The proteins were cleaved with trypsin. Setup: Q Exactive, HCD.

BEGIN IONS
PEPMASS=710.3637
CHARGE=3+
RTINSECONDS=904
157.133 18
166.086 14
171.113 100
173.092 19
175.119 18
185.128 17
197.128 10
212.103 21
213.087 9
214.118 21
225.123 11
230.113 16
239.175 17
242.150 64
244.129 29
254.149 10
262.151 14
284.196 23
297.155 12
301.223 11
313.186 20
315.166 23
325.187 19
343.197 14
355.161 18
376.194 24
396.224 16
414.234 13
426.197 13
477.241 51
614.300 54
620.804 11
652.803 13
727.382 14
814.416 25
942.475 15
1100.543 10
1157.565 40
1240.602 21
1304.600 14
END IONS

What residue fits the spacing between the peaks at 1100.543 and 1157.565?
The two peaks differ by 57.022; this matches glycine (G), residue mass 57.021.

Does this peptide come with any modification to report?
Yes, it bears oxidation on M10.

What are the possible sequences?
VALQTAAAVM(ox)GGTQSLHTNSR 0.99

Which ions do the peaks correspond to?
int AL-CO = 157.133, b2 = 171.113, int TA = 173.092, y1 = 175.119, int AL = 185.128, int QT-H2O = 212.103, int AAA = 214.118, int QT = 230.113, int LQ = 242.150, int TAA = 244.129, y2 = 262.151, b3 = 284.196, int ALQ = 313.186, int TAAA = 315.166, int LQT-H2O = 325.187, int LQT = 343.197, y3 = 376.194, int ALQT = 414.234, y4 = 477.241, y5 = 614.300, y12-CH4SO^2 = 620.804, y12^2 = 652.803, y6 = 727.382, y7 = 814.416, y8 = 942.475, y10 = 1100.543, y11 = 1157.565, y12-CH4SO = 1240.602, y12 = 1304.600

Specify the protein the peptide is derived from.
Methylmalonyl-CoA mutase domain-containing protein (HMPREF9453_01381, H1D193, Dialister succinatiphilus), residues 337 to 357; number of other genes with the same peptide: 1.

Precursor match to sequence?
Calc. m/z 710.3638, error -0.1 ppm.